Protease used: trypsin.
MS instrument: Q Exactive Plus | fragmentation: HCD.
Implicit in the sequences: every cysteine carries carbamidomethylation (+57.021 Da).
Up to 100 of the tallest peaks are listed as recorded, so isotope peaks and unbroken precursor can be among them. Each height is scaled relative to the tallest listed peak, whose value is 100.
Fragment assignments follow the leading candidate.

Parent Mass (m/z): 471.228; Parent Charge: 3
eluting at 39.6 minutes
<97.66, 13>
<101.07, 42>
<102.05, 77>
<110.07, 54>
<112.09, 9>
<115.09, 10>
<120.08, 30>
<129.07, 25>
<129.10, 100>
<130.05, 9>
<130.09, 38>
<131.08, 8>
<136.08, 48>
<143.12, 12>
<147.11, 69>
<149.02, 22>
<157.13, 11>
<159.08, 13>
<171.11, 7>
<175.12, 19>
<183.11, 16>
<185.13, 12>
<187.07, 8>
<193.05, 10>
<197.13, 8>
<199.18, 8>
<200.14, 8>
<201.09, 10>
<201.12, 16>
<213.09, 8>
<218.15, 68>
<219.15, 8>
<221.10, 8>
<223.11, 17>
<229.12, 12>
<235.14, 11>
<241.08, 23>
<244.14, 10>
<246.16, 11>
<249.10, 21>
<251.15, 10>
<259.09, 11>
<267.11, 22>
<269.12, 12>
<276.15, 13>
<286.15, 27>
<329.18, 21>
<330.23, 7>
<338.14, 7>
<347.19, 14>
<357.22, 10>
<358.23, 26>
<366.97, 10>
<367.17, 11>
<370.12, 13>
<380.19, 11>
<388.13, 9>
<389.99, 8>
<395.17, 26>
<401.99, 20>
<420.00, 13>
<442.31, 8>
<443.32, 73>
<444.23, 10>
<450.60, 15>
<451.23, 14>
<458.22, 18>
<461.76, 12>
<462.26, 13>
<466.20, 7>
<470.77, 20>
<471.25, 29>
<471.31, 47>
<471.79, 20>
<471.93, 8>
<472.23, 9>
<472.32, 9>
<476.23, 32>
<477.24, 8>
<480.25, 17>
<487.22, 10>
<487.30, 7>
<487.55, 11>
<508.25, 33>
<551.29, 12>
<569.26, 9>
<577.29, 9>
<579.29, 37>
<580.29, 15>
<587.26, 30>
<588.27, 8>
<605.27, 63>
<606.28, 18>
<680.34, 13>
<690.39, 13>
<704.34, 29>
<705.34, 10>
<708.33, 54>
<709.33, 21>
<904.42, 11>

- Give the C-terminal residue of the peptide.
  Lysine [K].

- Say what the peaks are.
  a2: 101.07
immonium E: 102.05
immonium H: 110.07
b2: 129.07
y1-H2O: 129.10
y1-NH3: 130.09
y1: 147.11
y2-H2O: 200.14
y2-NH3: 201.12
y2: 218.15
y2 13C: 219.15
y3-H2O: 329.18
y3: 347.19
a4: 367.17
internal-Q(+0.98)EE-H2O: 370.12
internal-EHL: 380.19
internal-Q(+0.98)EE: 388.13
b4: 395.17
internal-AEHL: 451.23
y4-H2O: 458.22
y4: 476.23
y4 13C: 477.24
a5: 480.25
b5: 508.25
a6: 551.29
b6: 579.29
b6 13C: 580.29
y5-H2O: 587.26
y5-H2O 13C: 588.27
y5: 605.27
y5 13C: 606.28
y6: 704.34
y6 13C: 705.34
b7: 708.33
b7 13C: 709.33
y8: 904.42

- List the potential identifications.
  GAEHLAQ(+0.98)VQ(+0.98)EEAK [99%]

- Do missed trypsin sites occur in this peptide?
  No.

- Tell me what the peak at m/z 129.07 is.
  At m/z 129.07 the ion is b2, which denotes the first 2 residues (GA), charge 1+.

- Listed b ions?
  b2, b4, b5, b6 and b7.

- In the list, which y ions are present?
  y1, y2, y3, y4, y5, y6 and y8.